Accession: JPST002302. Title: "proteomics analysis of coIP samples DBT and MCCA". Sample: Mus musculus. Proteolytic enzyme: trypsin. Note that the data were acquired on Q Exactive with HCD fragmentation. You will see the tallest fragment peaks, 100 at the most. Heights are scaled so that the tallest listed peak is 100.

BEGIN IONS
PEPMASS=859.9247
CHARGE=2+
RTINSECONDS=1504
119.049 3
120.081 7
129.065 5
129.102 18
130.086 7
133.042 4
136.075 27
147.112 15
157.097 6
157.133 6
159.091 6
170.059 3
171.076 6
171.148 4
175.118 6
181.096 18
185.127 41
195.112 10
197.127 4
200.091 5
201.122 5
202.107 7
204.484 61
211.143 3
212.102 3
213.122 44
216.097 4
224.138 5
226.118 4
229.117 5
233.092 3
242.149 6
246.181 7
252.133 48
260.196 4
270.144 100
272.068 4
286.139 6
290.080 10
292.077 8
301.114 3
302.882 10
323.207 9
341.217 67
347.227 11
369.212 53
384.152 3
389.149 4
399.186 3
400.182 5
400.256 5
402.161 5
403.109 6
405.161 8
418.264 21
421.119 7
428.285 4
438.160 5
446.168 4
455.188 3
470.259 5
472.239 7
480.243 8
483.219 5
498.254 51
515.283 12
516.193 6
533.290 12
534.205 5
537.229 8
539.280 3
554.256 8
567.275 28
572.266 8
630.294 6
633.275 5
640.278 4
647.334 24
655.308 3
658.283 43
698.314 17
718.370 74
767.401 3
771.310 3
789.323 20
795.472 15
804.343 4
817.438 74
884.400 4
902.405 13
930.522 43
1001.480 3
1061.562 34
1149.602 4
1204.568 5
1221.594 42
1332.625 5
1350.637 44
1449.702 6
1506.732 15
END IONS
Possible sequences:
* (+26)-VSGVEC(cam)MIVANDATVK - probable, 85%
Calculated mass: 1717.8379 Da | Intensity explained: 75% | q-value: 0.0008 | Organism: Mus musculus | Order taken from the database: V1-S2
Annotated peaks:
270.144  b3
718.370  y7
817.438  y8
341.217  a4
369.212  b4
498.254  b5
252.133  b3-H2O
1350.637  y12
213.122  b2
658.283  b6
930.522  y9
1221.594  y11
185.127  a2
1061.562  y10
647.334  y6
418.264  y4
789.323  b7
129.102  y1-H2O
147.112  y1
1506.732  y14
902.405  b8
533.290  y5
515.283  y5-H2O
347.227  y3
290.080  int(EC(cam))
195.112  b2-H2O
405.161  int(C(cam)MI)
480.243  b5-H2O
292.077  int(C(cam)M)
130.086  y1-NH3
246.181  y2
421.119  int(EC(cam)M)
1449.702  y13
157.097  int(GV)
630.294  a6
403.109  int(EC(cam)M-H2O)
286.139  int(GVE)
242.149  a3
400.182  int(VAND)
534.205  int(EC(cam)MI)
400.256  y4-H2O
402.161  int(NDAT)
1204.568  y11-NH3
1332.625  y12-H2O
229.117  int(VE)
470.259  a5
201.122  int(TV)
446.168  int(GVEC(cam))
389.149  int(VEC(cam))
884.400  b8-H2O
640.278  b6-H2O
133.042  immonium C(cam)
272.068  int(EC(cam)-H2O)
301.114  int(AND)
1001.480  b9
771.310  b7-H2O